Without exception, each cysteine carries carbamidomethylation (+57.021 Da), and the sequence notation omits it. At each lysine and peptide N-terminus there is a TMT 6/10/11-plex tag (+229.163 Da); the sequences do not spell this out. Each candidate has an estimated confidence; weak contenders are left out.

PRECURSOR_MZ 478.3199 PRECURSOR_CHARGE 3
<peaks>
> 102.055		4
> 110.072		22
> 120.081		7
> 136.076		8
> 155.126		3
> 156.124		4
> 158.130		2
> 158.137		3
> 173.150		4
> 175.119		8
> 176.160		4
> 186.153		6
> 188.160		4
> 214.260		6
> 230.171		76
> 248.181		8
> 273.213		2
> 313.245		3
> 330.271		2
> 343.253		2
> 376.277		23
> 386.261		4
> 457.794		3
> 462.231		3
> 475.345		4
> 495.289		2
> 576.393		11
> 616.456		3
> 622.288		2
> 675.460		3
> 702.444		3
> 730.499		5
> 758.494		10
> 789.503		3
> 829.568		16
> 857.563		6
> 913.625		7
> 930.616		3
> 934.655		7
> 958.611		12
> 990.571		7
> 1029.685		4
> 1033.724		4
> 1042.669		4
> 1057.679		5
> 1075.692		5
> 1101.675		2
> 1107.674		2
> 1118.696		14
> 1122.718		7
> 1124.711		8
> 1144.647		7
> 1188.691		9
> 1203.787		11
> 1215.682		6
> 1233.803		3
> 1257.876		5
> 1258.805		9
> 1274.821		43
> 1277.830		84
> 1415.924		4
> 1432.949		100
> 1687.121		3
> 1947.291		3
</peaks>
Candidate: GKNVTVK
Probability: 90%
PTMs: only the fixed ones
Calculated mass: 1431.9382 Da
Error: -0.2 ppm
Cleavages seen: 5 of 6
From protein: Nucleosome assembly protein 1-like 4 (NAP1L4, Q99733)
Position in protein: 257-263
Organism: Homo sapiens
Neutral mass: 1431.938 Da
Order taken from the database: G1-K2
Fragment annotation:
cleaved tag: 230.171
y1: 376.277
y2: 475.345
y3: 576.393
a2: 616.456
y4: 675.460
a3: 730.499
b3: 758.494
y5: 789.503
a4: 829.568
b4: 857.563
a5: 930.616
b5: 958.611
a6: 1029.685
b6: 1057.679
precursor: 1432.949

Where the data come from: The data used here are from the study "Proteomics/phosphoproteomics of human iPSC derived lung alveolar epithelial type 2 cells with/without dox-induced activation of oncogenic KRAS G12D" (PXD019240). The sample under study is from Homo sapiens. Sample details: strain: iPSC line with NKX2-1 GFP and SFTPC tdTomato reporters; material: iPSC-derived alveolar epithelial type 2 cells; genotype: doxycycline-inducible KRAS G12D in AAVS1; extract: whole proteome; tmt mix: doxycycline vs vehicle. The digestion used trypsin. Acquisition was done on Q Exactive HF-X. The software merged each recognised isotope cluster into one peak at charge 1.